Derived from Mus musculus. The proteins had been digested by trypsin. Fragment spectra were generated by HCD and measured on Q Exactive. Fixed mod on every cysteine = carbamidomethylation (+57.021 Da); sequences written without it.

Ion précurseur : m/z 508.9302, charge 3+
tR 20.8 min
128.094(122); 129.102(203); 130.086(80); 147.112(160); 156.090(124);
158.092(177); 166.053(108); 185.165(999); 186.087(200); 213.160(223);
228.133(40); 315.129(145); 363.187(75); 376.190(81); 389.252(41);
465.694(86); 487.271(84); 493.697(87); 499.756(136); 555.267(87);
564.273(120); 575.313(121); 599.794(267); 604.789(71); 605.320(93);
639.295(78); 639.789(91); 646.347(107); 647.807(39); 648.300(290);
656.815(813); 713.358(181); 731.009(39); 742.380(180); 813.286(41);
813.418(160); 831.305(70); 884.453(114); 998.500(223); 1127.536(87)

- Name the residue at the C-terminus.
  That is lysine (K).

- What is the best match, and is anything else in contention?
  VINAENAAHK(+114.04)SEK
Estimated confidence: near certain, 99%

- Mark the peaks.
  129.102 y1-H2O; 130.086 y1-NH3; 147.112 y1; 158.092 internal NA-CO; 185.165 a2; 186.087 internal NA; 213.160 b2; 228.133 internal IN; 315.129 internal NAE; 363.187 y3; 499.756 y8^2; 555.267 y9-H2O^2; 564.273 y9^2; 599.794 y10^2; 605.320 y4; 647.807 y11-H2O^2; 648.300 y11-NH3^2; 656.815 y11^2; 713.358 y12^2; 742.380 y5; 813.418 y6; 884.453 y7; 998.500 y8; 1127.536 y9

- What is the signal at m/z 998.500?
  Ion: y8. m/z: 998.500. Corresponds to the last 8 residues (NAAHKSEK), charge 1+.